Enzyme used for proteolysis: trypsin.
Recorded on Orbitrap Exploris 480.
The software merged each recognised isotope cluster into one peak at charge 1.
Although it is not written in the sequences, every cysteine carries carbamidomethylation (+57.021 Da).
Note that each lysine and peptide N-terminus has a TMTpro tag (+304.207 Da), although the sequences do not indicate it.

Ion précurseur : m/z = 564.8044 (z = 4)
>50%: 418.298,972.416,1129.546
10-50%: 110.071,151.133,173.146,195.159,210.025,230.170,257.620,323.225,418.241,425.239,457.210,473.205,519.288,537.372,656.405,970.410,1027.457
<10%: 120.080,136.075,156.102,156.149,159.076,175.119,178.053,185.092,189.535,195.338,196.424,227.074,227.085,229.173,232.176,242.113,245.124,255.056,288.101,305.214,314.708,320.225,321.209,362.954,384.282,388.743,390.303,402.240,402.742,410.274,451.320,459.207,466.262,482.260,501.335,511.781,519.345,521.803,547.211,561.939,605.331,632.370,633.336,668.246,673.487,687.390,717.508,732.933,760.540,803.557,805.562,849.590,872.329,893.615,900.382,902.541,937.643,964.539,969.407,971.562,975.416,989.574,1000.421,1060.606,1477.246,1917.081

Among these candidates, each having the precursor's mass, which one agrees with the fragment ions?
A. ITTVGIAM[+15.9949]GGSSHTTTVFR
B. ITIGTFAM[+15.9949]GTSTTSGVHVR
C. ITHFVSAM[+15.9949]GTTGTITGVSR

ITHFVSAM[+15.9949]GTTGTITGVSR (C). b and y ions that find a matching peak: 3 for A, 3 for B and 11 for C.

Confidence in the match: very strong, 99%
Matched peaks: {"110.071": "imm(H)", "120.080": "imm(F)", "175.119": "y1", "245.124": "y2-NH3", "305.214": "cleaved tag", "390.303": "a1", "402.240": "b4(2+)", "418.241": "y4", "418.298": "b1", "501.335": "b2-H2O", "519.288": "y5", "519.345": "b2", "521.803": "b7-H2O(2+)", "632.370": "y6", "656.405": "b3", "902.541": "b5", "971.562": "b6-H2O", "989.574": "b6", "1060.606": "b7"}